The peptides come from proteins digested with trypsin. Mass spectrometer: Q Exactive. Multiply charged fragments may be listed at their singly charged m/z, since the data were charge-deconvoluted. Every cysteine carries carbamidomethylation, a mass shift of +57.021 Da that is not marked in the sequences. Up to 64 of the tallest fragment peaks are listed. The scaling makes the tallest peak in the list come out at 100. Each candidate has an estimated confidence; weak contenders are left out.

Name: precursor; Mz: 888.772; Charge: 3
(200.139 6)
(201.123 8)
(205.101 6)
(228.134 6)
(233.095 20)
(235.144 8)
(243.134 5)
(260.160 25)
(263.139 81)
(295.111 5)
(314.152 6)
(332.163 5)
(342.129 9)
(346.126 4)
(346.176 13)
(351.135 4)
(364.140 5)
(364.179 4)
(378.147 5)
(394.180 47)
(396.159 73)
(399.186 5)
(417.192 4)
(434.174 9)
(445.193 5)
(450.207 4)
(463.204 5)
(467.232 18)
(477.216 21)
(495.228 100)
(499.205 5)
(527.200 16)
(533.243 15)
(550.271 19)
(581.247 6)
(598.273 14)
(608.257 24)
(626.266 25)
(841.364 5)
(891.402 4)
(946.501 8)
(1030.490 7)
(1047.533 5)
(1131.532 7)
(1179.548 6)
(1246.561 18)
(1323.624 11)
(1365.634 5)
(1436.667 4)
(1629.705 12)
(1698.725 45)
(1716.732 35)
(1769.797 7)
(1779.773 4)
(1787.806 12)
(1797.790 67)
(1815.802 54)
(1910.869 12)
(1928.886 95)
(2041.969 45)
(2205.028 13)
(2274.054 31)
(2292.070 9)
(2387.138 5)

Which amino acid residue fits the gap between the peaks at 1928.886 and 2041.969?
The residue mass of leucine or isoleucine (L/I) is 113.084, which matches the gap of 113.083.

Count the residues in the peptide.
Number of residues: 24.

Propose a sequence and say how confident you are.
  NIGEGHWHVTDPDGNSVILYSLLQ, 99%

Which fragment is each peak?
| m/z | ion |
|---|---|
| 200.139 | a2 |
| 201.123 | internal-VT |
| 228.134 | b2 |
| 243.134 | y2-NH3 |
| 260.160 | y2 |
| 1030.490 | b9 |
| 1131.532 | b10 |
| 1246.561 | b11 |
| 1629.705 | b15 |
| 1698.725 | b16-H2O |
| 1716.732 | b16 |
| 1787.806 | a17 |
| 1797.790 | b17-H2O |
| 1815.802 | b17 |
| 1910.869 | b18-H2O |
| 1928.886 | b18 |
| 2041.969 | b19 |
| 2205.028 | b20 |
| 2274.054 | b21-H2O |
| 2292.070 | b21 |
| 2387.138 | b22-H2O |

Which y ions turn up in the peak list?
y2.

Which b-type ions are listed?
b2, b9, b10, b11, b15, b16, b17, b18, b19, b20 and b21.